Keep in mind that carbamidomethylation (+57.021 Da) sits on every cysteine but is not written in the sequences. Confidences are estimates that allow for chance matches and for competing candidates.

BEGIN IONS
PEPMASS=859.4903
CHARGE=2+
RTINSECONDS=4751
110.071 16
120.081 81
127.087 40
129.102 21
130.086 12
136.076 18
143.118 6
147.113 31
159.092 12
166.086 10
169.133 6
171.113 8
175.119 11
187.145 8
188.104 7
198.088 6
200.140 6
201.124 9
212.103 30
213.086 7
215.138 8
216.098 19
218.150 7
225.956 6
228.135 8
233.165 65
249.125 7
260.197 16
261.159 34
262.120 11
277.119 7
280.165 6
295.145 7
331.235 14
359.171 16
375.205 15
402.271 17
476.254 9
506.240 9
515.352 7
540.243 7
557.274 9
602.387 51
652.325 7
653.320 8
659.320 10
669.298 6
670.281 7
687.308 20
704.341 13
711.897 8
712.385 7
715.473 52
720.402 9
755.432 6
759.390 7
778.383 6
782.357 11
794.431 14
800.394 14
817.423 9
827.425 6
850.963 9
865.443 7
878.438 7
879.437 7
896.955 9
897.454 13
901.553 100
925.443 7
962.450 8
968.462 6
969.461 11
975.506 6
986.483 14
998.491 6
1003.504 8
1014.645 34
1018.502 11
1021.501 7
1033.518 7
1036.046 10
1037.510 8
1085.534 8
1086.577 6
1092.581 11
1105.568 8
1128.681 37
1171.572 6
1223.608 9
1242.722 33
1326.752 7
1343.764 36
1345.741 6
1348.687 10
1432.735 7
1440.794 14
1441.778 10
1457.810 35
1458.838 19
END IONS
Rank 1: IFNTNNLWISLAAIK
ID confidence: 99%
Modified residues: none
Formula: C81H128N20O21
Calculated mass: 1716.9563 Da
Error: +5.7 ppm
Share of listed intensity explained: 62%
Backbone bonds with an ion: 13 of 14
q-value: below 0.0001
Precursor neutral mass: 1716.966 Da
Order not fixed by the main ion series: I1-F2
Annotated peaks:
  120.081 immonium F
  129.102 y1-H2O
  130.086 y1-NH3
  147.113 y1
  159.092 immonium W
  188.104 internal NT-CO
  198.088 internal NT-H2O
  200.140 internal NL-CO
  201.124 internal IS
  216.098 internal NT
  228.135 internal NL
  233.165 a2
  260.197 y2
  261.159 b2
  262.120 internal FN
  331.235 y3
  375.205 b3
  402.271 y4
  476.254 b4
  515.352 y5
  602.387 y6
  687.308 b6-NH3
  704.341 b6
  715.473 y7
  720.402 y13-H2O++
  794.431 y14-NH3++
  800.394 b7-NH3
  817.423 b7
  850.963 prec-NH3++
  901.553 y8
  975.506 a8
  986.483 b8-NH3
  1003.504 b8
  1014.645 y9
  1128.681 y10
  1242.722 y11
  1326.752 y12-NH3
  1343.764 y12
  1440.794 y13-NH3
  1457.810 y13

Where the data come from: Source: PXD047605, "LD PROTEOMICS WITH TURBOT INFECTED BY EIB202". Organism: Scophthalmus maximus. Conditions of this sample: material: liver lipid droplets; time: 48 hours post-injection; treatment: PBS injection (control). Proteolytic enzyme: trypsin. Mass spectrometer Q Exactive HF, fragmentation HCD.